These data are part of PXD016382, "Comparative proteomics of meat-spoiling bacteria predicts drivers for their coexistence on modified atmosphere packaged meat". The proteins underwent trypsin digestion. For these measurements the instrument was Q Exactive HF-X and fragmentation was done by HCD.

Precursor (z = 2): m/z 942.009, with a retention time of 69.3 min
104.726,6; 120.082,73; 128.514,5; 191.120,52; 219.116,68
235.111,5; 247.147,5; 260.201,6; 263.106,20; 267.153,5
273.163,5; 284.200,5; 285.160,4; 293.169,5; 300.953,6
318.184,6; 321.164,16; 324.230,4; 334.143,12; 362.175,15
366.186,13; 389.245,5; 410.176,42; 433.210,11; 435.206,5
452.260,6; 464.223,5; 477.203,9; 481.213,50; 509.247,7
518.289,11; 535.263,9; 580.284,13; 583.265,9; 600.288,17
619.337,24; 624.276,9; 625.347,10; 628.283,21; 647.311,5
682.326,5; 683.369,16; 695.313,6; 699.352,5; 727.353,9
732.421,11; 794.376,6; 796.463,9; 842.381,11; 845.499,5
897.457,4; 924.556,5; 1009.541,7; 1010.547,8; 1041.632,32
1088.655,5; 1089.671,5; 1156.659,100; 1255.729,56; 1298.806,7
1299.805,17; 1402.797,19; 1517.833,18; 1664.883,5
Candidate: AFFDFVDVPLLTEELK (confidence 0.99)
Mods: none
Calculated monoisotopic mass: 1881.9764 Da
Explained intensity: 74%
Backbone bonds with an ion: 11 of 15
Observed mass: 1882.003 Da
Residues the ladder does not order: A1-F2, V8-L10, L15-K16
Marked peaks:
104.726,6 (unassigned); 120.082,73 (F immonium); 128.514,5 (unassigned); 191.120,52 (a2); 219.116,68 (b2)
235.111,5 (internal-FD-CO); 247.147,5 (internal-FV); 260.201,6 (y2); 263.106,20 (internal-FD); 267.153,5 (unassigned)
273.163,5 (unassigned); 284.200,5 (unassigned); 285.160,4 (unassigned); 293.169,5 (unassigned); 300.953,6 (unassigned)
318.184,6 (unassigned); 321.164,16 (unassigned); 324.230,4 (internal-PLL); 334.143,12 (unassigned); 362.175,15 (internal-DFV)
366.186,13 (b3); 389.245,5 (y3); 410.176,42 (internal-FFD); 433.210,11 (unassigned); 435.206,5 (unassigned)
452.260,6 (unassigned); 464.223,5 (unassigned); 477.203,9 (internal-DFVD); 481.213,50 (b4); 509.247,7 (internal-FDFV)
518.289,11 (y4); 535.263,9 (unassigned); 580.284,13 (unassigned); 583.265,9 (unassigned); 600.288,17 (a5)
619.337,24 (y5); 624.276,9 (unassigned); 625.347,10 (unassigned); 628.283,21 (b5); 647.311,5 (unassigned)
682.326,5 (unassigned); 683.369,16 (internal-PLLTEE); 695.313,6 (unassigned); 699.352,5 (unassigned); 727.353,9 (b6)
732.421,11 (y6); 794.376,6 (unassigned); 796.463,9 (unassigned); 842.381,11 (b7); 845.499,5 (unassigned)
897.457,4 (unassigned); 924.556,5 (y8-H2O); 1009.541,7 (unassigned); 1010.547,8 (unassigned); 1041.632,32 (y9)
1088.655,5 (unassigned); 1089.671,5 (unassigned); 1156.659,100 (y10); 1255.729,56 (y11); 1298.806,7 (unassigned)
1299.805,17 (unassigned); 1402.797,19 (y12); 1517.833,18 (y13); 1664.883,5 (unassigned)